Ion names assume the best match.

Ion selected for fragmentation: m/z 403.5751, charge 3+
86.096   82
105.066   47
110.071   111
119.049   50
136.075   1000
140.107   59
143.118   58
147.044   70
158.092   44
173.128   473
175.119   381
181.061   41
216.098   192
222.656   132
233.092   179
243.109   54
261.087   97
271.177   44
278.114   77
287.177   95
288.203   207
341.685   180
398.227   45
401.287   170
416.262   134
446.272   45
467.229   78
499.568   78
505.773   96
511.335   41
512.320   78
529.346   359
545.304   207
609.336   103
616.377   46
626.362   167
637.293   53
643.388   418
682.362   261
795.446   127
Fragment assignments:
ion	m/z
Imm-L/I	86.096
Imm-H	110.071
y1-NH3	158.092
y1	175.119
y5-H2O++	271.177
y4	446.272
y6	616.377
Candidates, best first:
1. K(prop)K(prop)SHGLATVR (40%)
Measured neutral mass: 1207.703 Da

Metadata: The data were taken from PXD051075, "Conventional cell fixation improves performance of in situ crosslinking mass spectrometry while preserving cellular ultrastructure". Organisms in this study: Escherichia coli and Homo sapiens. Sample details: strain: A549; material: cells; treatment: 4% formaldehyde fixation; dose: 1 mM labeling reagent; time: 30 min labeling; medium: Ham's F-12K with 10% FBS. The proteins were cleaved with trypsin. Setup: Orbitrap Eclipse, HCD.